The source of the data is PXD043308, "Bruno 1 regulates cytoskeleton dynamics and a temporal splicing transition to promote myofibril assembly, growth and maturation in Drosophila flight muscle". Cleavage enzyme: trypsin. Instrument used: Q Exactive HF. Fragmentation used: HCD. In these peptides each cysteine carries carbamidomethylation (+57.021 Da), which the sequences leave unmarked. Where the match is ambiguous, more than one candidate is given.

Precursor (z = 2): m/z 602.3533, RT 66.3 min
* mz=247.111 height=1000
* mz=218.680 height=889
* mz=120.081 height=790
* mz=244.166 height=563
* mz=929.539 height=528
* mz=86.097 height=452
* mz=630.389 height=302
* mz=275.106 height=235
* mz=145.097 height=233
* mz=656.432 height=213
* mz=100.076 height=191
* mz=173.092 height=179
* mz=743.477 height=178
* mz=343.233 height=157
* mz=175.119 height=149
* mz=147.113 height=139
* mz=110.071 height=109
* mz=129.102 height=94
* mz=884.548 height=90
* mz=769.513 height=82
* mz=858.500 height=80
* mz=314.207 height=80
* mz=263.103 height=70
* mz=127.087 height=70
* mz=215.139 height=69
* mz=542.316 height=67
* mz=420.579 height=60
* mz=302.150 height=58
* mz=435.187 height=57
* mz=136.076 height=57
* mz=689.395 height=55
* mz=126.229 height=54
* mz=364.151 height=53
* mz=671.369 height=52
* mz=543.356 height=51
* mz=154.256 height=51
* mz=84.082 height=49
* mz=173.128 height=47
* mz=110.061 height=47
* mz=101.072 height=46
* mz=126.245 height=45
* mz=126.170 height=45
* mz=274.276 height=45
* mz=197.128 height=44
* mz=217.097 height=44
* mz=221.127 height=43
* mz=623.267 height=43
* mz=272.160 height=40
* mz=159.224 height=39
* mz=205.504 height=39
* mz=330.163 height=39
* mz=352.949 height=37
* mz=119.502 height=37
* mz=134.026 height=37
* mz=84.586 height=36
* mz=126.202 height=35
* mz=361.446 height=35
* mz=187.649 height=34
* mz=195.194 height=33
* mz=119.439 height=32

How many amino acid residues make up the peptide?
Length: 11 residues.

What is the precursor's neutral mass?
1202.692 Da. Working: subtract the proton mass 1.00728 from the m/z, then multiply by 2.

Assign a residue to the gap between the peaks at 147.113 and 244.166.
The gap equals 97.053 and corresponds to proline (P), which has a residue mass of 97.053.

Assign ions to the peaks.
120.081 is immonium F | 244.166 is y2+ | 86.097 is immonium L/I | 145.097 is a2+ | 656.432 is y6+ | 173.092 is b2+ | 343.233 is y3+ | 147.113 is y1+ | 129.102 is y1-H2O+ | 884.548 is y8+ | 769.513 is y7+ | 314.207 is internal TLV | 302.150 is b3-H2O+ | 435.187 is b4+ | 364.151 is internal TFD | 84.082 is immonium K-NH3 | 330.163 is internal DIT

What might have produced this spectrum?
ATFDITLVVPK (high)

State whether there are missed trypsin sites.
Zero missed sites.

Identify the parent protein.
Puromycin-sensitive aminopeptidase (Psa-RC, E8NH92), residues 363 to 373; number of other genes with the same peptide: 2.

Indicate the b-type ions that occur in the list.
b2 and b4.